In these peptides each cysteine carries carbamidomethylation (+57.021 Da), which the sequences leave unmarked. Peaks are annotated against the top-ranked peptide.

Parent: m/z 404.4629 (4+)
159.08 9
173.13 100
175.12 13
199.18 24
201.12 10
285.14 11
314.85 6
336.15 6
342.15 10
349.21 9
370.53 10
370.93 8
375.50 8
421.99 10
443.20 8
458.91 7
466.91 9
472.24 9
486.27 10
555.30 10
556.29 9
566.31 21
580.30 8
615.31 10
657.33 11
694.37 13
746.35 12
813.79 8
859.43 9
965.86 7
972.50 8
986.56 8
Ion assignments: int. TG = 159.08 | a2 = 173.13 | b2 = 201.12 | int. FH = 285.14 | y3 = 349.21 | y9^3 = 370.53 | int. TGFH = 443.20 | y12^3 = 472.24 | y4 = 486.27 | y9^2 = 555.30 | b10-H2O^2 = 556.29 | y5 = 615.31 | y11^2 = 657.33 | y6 = 746.35 | y7 = 859.43
Interpretation: SITGFHLLMEHTTK
Confidence: secure, 99%
Modifications: none
Precursor mass error: -0.7 ppm
Backbone bonds with an ion: 8 of 13
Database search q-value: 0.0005
Taxon: Aquifex aeolicus
Residues whose order the peaks leave open: S1-I2, G4-F5, H6-L7, T12-K14

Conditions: The sample was taken from Aquifex aeolicus. Recorded for this sample: strain: VF5; material: cells; medium: SME mineral medium with thiosulfate under H2/CO2; time: late exponential phase; extract: total protein extract (5% SDS), S-Trap digestion. Enzyme used for proteolysis: trypsin. Recorded with HCD fragmentation (instrument: Q Exactive).